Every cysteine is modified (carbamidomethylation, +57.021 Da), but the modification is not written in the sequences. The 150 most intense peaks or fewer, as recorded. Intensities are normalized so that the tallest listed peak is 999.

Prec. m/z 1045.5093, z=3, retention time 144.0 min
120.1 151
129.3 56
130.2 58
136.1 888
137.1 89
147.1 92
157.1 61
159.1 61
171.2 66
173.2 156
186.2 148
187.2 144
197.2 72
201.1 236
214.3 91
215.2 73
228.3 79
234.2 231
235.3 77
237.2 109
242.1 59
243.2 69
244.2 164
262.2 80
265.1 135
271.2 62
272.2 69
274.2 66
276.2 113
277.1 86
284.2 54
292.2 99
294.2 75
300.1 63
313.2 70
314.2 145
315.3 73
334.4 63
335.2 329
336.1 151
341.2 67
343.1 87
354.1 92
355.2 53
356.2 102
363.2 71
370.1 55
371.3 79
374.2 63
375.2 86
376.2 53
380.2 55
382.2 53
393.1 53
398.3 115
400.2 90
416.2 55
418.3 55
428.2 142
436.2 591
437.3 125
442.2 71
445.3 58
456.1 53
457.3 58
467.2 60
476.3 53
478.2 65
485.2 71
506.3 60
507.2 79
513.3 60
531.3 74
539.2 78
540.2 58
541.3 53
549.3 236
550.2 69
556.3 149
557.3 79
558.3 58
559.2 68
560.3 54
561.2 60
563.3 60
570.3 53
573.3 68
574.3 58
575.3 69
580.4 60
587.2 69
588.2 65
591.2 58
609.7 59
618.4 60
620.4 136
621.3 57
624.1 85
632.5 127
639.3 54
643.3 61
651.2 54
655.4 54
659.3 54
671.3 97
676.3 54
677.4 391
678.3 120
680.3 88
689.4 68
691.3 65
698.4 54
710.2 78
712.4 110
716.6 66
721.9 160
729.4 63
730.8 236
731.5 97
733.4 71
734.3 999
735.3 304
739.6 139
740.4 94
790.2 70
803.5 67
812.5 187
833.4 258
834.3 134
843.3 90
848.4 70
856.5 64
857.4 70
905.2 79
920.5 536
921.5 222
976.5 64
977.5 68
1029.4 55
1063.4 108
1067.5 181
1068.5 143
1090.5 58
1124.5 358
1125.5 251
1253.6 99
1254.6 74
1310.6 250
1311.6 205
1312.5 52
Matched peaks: y1 +K = 147.1 | y2 +S = 234.2 | y3 +T = 335.2 | y4 +T = 436.2 | y5 +I = 549.3 | y6 +A = 620.4 | y7 +G = 677.4 | y8 +G = 734.3 | y9 +V = 833.4 | y10 +S = 920.5 | y11 +F = 1067.5 | y12 +G = 1124.5 | y13 +E = 1253.6 | y14 +G = 1310.6 | y15^2 +I = 712.4 | b2 +SL = 201.1 | b3 +L = 314.2 | b4 +N = 428.2 | b5 +Q = 556.3 | y5-18 = 531.3 | b5-17 = 539.2 | a4 = 400.2 | immonium F = 120.1 | immonium Y = 136.1 | y4 13C = 437.3 | y5 13C = 550.2 | y6 13C = 621.3 | y7 13C = 678.3 | y8 13C = 735.3 | y9 13C = 834.3 | y10 13C = 921.5 | y11 13C = 1068.5 | y12 13C = 1125.5 | y13 13C = 1254.6 | y14 13C = 1311.6
What it could be: {"SLLNQNGDGYGGSLTYAIGEGFSVGGAITTSK": "99%"}
Chemical formula: C136H212N36O49
Theoretical neutral mass: 3133.5204 Da
Intensity explained: 49%
Order not shown by the fragments: S1-L2, N6-A17

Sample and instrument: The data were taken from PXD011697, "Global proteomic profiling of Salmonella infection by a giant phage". Sample source (organism): Salmonella phage SPN3US. Experimental condition: material: cells; medium: M9CA medium with glucose. Peptides were produced with trypsin as the protease. Instrument used: Orbitrap Fusion Lumos. Low-resolution MS/MS; allow 0.5 m/z on fragment masses.